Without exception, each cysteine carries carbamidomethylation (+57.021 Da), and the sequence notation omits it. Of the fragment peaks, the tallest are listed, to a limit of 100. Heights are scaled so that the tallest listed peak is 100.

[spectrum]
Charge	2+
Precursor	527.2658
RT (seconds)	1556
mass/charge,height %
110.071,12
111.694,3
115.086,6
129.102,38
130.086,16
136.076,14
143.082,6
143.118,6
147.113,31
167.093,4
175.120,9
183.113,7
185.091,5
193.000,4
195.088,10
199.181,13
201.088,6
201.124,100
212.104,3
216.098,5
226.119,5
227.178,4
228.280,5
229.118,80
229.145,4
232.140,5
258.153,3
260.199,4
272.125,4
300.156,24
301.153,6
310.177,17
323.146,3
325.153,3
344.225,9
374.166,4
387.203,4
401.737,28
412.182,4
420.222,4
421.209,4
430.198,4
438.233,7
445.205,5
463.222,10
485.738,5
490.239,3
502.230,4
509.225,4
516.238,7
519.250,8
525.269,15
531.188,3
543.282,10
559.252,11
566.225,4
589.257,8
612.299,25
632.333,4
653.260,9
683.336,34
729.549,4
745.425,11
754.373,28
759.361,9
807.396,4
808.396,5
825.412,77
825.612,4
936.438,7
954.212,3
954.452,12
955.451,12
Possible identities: {"VEAAASSQYK": 0.99}
Modifications: none; Calculated mass: 1052.5138 Da; Intensity explained: 67%; Bonds covered: 9 of 9; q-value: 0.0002; Source protein: Structural maintenance of chromosomes protein (A0A8R1WFR0); Location: 309-318; Taxon: Bombyx mori
Marked peaks:
int(AA-CO): 115.086
y1-H2O: 129.102
y1-NH3: 130.086
imm Y: 136.076
int(AA): 143.082
y1: 147.113
int(EA): 201.088
a2: 201.124
int(SQ): 216.098
b2: 229.118
int(EAA): 272.125
b3: 300.156
int(AAAS): 301.153
y2: 310.177
int(ASSQ): 374.166
y3-H2O: 420.222
y3-NH3: 421.209
y3: 438.233
y4: 525.269
y5: 612.299
y6: 683.336
y7: 754.373
y8-H2O: 807.396
y8: 825.412
y9-H2O: 936.438
y9: 954.452
y9 isotope: 955.451

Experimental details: Biological source: Bombyx mori. The sample: material: whole animal; time: egg, freshly laid (white); stage: egg. Proteins were proteolysed with trypsin. The instrument in this experiment was Orbitrap Exploris 480; ions were fragmented by HCD.